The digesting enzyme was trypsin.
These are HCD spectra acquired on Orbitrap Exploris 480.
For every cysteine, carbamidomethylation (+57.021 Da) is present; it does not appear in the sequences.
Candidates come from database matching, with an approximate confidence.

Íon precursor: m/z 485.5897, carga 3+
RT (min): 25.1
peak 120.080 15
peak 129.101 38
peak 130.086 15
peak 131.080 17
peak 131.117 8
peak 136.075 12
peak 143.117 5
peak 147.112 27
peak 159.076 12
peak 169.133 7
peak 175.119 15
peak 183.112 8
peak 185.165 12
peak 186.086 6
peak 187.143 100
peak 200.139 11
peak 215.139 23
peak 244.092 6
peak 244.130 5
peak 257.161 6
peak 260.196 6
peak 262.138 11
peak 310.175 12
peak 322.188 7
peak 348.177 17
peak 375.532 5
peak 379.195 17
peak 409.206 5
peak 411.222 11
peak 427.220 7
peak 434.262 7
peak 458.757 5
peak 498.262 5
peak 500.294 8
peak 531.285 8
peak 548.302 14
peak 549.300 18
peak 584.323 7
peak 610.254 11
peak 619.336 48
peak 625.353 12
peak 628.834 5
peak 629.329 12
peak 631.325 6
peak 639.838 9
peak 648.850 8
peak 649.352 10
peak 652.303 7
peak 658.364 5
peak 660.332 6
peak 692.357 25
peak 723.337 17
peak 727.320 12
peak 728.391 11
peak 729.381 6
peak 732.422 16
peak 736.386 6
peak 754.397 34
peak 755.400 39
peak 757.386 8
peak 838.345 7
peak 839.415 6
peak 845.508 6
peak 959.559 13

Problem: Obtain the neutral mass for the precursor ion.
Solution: The expression (m/z − 1.00728) × 3 evaluates to 1453.747 Da.

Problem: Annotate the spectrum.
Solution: y1-H2O = 129.101, y1-NH3 = 130.086, a2 = 131.080, y1 = 147.112, b2 = 159.076, y2 = 260.196, y6++ = 310.175, y4 = 434.262, y5-NH3 = 531.285, y5 = 548.302, y11++ = 584.323, b6 = 610.254, y6 = 619.336, y12-H2O++ = 639.838, y12++ = 648.850, y12++ isotope = 649.352, y13++ = 692.357, b7 = 723.337, y7 = 732.422, y8 = 845.508, y9 = 959.559

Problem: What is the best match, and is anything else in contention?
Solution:
#1 ASEAHNLLANSSIK - 99%

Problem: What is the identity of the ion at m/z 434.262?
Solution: mz=434.262; ion=y4; description=the last 4 residues (SSIK), charge 1+

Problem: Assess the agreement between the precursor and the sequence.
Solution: The expected m/z is 485.5914, making the error -3.6 ppm.

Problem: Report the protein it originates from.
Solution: DNA repair endonuclease XPF (xpf-1, G5EBZ1), residues 884 to 897.